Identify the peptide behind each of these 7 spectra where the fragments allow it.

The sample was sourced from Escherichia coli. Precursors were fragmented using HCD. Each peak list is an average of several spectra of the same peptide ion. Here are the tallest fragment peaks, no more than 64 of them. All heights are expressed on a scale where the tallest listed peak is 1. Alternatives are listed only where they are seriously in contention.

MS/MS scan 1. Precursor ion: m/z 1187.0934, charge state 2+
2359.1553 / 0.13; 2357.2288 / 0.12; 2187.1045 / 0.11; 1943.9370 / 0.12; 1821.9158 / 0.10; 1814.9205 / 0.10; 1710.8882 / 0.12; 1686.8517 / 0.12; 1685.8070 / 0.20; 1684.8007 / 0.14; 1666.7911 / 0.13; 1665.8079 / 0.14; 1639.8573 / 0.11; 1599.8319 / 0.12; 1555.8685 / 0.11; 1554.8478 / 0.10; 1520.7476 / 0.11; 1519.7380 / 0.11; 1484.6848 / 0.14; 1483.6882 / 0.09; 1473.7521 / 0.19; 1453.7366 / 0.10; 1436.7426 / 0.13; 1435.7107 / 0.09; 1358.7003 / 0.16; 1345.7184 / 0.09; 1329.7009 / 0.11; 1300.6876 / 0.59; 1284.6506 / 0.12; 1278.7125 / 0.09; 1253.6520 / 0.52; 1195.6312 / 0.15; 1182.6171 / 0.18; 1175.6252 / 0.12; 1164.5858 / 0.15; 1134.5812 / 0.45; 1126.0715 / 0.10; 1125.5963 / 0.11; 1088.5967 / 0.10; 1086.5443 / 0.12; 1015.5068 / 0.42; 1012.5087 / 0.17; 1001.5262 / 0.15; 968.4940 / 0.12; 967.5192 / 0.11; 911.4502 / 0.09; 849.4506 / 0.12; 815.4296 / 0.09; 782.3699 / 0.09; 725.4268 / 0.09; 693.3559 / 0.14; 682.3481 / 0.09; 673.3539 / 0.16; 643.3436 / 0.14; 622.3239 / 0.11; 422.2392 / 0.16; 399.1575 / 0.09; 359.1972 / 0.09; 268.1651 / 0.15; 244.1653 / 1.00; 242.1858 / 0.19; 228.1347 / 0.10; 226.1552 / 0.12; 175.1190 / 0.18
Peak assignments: y4+ 422.2392, y6+ +AE 622.3239, y7+ +A 693.3559, y9+ +GV 849.4506, y10+ +Y 1012.5087, y11+ +I 1125.5963, y12+ +G 1182.6171, y13+ +A 1253.6520, y15+ +EA 1453.7366, y15-H2O+ 1435.7107
Shortlist:
1. YGILGVEM[Carbamidomethyl]EAAGIYGVAAEFGAK (0.70)
2. [Carbamidomethyl]-YGILGVEMEAAGIYGVAAEFGAK (0.15)
3. YGILGVE[Carbamidomethyl]MEAAGIYGVAAEFGAK (0.05)
Too few site-determining ions to place the modification firmly.

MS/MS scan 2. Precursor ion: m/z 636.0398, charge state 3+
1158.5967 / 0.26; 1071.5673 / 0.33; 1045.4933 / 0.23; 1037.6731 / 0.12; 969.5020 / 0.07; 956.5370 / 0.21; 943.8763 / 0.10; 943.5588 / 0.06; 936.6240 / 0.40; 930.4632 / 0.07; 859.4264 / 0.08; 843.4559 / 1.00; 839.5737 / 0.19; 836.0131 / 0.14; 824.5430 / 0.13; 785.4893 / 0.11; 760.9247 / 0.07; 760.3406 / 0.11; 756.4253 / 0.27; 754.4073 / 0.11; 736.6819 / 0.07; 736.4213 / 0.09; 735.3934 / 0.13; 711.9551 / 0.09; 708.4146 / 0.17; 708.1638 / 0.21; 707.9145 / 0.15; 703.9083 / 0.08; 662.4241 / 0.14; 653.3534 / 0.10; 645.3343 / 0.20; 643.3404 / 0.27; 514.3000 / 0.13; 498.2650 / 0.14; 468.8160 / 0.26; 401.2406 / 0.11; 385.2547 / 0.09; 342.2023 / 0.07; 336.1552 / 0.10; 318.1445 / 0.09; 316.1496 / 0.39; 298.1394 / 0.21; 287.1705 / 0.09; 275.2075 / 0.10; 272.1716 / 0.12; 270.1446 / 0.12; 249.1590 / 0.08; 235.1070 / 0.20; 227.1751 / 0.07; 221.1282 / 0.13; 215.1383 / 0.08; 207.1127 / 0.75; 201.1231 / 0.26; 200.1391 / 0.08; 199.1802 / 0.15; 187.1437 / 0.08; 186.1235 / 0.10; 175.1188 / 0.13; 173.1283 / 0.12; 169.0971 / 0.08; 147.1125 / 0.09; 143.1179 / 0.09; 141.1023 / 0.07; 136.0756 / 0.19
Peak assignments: y1+ +K 147.1125, y2+ +K 275.2075, y8+ 839.5737, y9+ +P 936.6240, y9++ 468.8160, y10+ +T 1037.6731, b2+ +SF 235.1070, b3+ +T 336.1552, b3-H2O+ 318.1445, a2+ 207.1127
Shortlist:
1. SFTFVTK[Carboxymethyl]TPPAAVLLKK (0.90)
Formula: C91H148N20O24

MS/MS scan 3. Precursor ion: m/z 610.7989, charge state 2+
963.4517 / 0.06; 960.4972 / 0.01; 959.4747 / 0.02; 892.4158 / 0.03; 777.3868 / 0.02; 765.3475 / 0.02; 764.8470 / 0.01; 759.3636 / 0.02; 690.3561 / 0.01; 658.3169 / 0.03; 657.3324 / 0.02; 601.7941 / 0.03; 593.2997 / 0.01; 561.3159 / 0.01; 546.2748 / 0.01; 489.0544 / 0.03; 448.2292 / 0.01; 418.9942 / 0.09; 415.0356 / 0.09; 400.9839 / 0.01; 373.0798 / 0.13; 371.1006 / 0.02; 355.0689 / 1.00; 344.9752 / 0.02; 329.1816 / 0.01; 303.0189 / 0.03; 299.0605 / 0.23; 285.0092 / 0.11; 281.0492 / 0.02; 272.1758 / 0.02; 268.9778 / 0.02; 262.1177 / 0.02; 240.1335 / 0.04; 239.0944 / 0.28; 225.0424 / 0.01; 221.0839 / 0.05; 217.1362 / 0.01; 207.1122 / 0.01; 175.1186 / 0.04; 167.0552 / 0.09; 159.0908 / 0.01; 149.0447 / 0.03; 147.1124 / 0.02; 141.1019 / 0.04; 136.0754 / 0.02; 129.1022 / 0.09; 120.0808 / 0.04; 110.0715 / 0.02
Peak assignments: y1+ +R 175.1186, y3+ +SW 448.2292, y4+ +I 561.3159, y5+ +E 690.3561, y6+ +S 777.3868, y7+ +D 892.4158, y8+ +A 963.4517, y9++ +K 546.2748, b3+ +EKA 329.1816, b2-H2O+ 240.1335, prec-H2O++ 601.7941, imm. W 159.0908
Shortlist:
1. EKADSEISWR (0.90)
Formula: C52H81N15O19

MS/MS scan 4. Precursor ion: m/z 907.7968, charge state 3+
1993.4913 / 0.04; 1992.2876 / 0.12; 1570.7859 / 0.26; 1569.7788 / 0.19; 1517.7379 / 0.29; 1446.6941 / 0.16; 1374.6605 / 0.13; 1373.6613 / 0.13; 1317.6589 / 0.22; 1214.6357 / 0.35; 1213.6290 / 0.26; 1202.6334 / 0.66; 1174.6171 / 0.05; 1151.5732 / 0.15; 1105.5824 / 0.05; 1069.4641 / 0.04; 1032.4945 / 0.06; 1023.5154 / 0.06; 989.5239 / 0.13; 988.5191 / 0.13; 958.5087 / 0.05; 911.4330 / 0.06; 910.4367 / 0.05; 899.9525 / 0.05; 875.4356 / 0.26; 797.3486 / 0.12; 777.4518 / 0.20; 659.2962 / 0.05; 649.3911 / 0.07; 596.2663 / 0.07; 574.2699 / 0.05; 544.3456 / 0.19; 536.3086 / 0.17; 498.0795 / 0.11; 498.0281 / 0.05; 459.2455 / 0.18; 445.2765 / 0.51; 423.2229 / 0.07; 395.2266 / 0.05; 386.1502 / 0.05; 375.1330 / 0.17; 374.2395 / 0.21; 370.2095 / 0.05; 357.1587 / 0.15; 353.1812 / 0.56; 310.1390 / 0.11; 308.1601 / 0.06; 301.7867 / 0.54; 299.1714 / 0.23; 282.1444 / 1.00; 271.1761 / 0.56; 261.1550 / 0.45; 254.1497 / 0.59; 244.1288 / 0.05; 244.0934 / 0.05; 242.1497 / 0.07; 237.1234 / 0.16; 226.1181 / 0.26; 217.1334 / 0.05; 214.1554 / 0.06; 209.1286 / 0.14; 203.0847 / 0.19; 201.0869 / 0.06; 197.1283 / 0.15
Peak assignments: y2+ +NK 261.1550, y3+ +L 374.2395, y4+ +A 445.2765, y5+ +V 544.3456, y8+ +NNW 958.5087, y9+ +F 1105.5824, y10+ +P 1202.6334, y11+ +D 1317.6589, y12+ +E 1446.6941, y13+ +A 1517.7379, y2-NH3+ 244.1288, int ALN 299.1714, int PFNNW 659.2962
Shortlist:
1. ERIS[Phospho]LGVKQLAEDPFNNWVALNK (0.90)
Formula: C119H190N33O38P

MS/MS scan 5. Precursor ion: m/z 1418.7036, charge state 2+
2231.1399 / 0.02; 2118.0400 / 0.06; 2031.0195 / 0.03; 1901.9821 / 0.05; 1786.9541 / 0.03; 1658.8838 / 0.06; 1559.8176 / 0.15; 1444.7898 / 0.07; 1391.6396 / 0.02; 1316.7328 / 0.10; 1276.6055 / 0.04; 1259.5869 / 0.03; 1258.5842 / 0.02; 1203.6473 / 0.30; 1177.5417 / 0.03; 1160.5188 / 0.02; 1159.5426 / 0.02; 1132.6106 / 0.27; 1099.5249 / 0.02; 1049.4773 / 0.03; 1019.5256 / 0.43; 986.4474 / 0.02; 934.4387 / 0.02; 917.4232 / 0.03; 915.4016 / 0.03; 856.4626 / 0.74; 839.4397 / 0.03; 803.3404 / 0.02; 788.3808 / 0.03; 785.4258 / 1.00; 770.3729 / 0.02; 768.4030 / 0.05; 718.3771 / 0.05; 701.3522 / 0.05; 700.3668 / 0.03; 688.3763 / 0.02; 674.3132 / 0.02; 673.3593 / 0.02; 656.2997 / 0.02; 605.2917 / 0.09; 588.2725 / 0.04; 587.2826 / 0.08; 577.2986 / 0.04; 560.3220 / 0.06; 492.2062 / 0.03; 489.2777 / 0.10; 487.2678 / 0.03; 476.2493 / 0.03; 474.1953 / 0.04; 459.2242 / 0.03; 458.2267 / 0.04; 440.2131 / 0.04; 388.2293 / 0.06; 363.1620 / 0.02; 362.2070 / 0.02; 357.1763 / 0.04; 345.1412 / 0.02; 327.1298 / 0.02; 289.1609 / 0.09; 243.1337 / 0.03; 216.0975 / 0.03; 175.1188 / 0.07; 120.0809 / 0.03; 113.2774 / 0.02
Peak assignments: y1+ +R 175.1188, y2+ +N 289.1609, y3+ +V 388.2293, y4+ +T 489.2777, y6+ +QA 688.3763, y7+ +P 785.4258, y8+ +A 856.4626, y9+ +Y 1019.5256, y10+ +L 1132.6106, y11+ +A 1203.6473, y12+ +L 1316.7328, y13+ +Q 1444.7898, y14+ +D 1559.8176, y15+ +V 1658.8838, b2+ +IE 243.1337, b3+ +N 357.1763, b4+ +T 458.2267, b5+ +F 605.2917, b6+ +L 718.3771, b9+ +SED 1049.4773, y7-NH3+ 768.4030, y8-NH3+ 839.4397, b4-H2O+ 440.2131, b5-H2O+ 587.2826, b6-H2O+ 700.3668, b6-NH3+ 701.3522, b7-NH3+ 788.3808, b8-NH3+ 917.4232, b10-H2O+ 1160.5188, b11-H2O+ 1259.5869, a5+ 577.2986, int NT 216.0975, int ENT-H2O 327.1298, int ENT 345.1412, int TFL 362.2070, int NTF 363.1620, int NTFL 476.2493, int ENTF 492.2062, imm. F 120.0809, b4+ isotope 459.2242
Shortlist:
1. IENTFLSEDQ[Deamidated]VDQLALYAPQATVNR (0.98)
Formula: C124H194N32O44

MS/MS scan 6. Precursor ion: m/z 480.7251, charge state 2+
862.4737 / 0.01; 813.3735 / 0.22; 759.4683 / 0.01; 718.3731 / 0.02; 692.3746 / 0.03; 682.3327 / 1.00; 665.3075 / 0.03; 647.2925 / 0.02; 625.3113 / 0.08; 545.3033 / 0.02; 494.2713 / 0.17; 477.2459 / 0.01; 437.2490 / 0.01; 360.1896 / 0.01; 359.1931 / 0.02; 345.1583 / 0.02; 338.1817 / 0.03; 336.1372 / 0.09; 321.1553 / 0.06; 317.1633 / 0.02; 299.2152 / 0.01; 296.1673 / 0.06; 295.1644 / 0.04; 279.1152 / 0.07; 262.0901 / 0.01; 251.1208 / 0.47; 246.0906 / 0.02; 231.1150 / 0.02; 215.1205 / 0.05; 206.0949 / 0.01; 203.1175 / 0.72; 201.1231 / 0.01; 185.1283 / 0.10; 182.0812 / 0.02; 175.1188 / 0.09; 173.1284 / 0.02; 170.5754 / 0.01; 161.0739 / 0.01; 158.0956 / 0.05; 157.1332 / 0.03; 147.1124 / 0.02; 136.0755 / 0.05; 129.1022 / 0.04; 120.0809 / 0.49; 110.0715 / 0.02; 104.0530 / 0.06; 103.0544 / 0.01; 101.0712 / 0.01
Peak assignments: y1+ +R 175.1188, y2+ +Y 338.1817, y3+ +V 437.2490, y4+ +G 494.2713, y5+ +M 625.3113, y6+ +G 682.3327, y7+ +M 813.3735, b2+ +FM 279.1152, b3+ +G 336.1372, y2-NH3+ 321.1553, y4-NH3+ 477.2459, y6-NH3+ 665.3075, a2+ 251.1208, int GMG 246.0906, int GMGV 345.1583, imm. M 104.0530, imm. F 120.0809, imm. Y 136.0755
Shortlist:
1. FMGMGVYR (0.99)
Formula: C43H65N11O10S2

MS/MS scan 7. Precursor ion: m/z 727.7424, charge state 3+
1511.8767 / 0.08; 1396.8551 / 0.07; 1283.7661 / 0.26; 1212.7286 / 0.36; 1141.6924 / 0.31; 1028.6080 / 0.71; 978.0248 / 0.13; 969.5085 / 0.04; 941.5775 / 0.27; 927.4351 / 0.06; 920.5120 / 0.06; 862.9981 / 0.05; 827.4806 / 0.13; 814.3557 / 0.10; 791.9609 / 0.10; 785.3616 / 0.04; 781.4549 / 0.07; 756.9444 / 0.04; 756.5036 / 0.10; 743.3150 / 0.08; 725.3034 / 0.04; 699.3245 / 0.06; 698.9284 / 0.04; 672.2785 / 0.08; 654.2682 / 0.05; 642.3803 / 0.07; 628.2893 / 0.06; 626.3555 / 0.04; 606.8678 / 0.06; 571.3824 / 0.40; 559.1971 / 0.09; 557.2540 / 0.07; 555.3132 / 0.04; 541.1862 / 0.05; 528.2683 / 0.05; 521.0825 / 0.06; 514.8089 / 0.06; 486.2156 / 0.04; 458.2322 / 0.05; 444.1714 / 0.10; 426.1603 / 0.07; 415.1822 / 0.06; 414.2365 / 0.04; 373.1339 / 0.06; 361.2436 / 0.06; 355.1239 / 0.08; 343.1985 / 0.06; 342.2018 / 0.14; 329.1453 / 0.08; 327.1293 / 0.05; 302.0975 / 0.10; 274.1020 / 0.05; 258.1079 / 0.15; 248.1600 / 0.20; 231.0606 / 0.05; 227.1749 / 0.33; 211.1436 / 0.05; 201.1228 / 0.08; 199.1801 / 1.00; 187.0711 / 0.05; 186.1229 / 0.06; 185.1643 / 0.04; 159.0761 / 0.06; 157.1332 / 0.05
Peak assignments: y2+ +TK 248.1600, y3+ +I 361.2436, y5+ +PL 571.3824, y18++ 920.5120, y19++ +D 978.0248, b2+ +LL 227.1749, b3+ +D 342.2018, y19-NH3++ 969.5085, a2+ 199.1801, int AAD 258.1079, int AAAD 329.1453, int AAIS 343.1985
Shortlist:
1. LLDNAAADLAAISGQK[Carboxymethyl]PLITK (0.90)
Formula: C96H165N25O32